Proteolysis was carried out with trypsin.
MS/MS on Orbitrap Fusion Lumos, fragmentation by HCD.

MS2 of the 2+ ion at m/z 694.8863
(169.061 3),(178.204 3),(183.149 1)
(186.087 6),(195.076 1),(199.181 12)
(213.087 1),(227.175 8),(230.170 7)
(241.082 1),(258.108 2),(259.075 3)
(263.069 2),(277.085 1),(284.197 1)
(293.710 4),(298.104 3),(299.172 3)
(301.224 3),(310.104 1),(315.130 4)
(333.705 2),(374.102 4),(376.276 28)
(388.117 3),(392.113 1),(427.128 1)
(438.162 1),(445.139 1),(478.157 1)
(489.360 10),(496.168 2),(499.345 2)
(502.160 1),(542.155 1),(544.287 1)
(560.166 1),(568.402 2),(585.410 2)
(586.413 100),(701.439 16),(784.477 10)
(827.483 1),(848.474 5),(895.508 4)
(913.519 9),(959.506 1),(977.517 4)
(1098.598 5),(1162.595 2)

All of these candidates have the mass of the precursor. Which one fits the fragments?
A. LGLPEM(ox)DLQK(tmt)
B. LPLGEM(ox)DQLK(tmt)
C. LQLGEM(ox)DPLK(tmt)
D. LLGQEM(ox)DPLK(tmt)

Option D: LLGQEM(ox)DPLK(tmt). The counts of b and y ions that match are 2 for A, 2 for B, 6 for C and 9 for D.

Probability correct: 0.99
Fragment annotation: {"y1": 376.28, "y2": 489.36, "y3": 586.41, "y4": 701.44, "y5": 848.47, "y6": 977.52, "y8": 1162.60, "b2": 227.18, "b3": 284.20, "y3-H2O": 568.40, "y5-CH4SO": 784.48, "y6-CH4SO": 913.52, "y6-H2O": 959.51, "y7-H2O++": 544.29, "y8-CH4SO": 1098.60, "a2": 199.18, "int GQ": 186.09, "int DP": 213.09, "int QE": 258.11, "int EM(ox)-H2O": 259.08, "int M(ox)D": 263.07, "int EM(ox)": 277.09, "int LGQ": 299.17, "int GQE": 315.13, "int EM(ox)D-H2O": 374.10, "int EM(ox)D": 392.11, "cleaved tag": 230.17}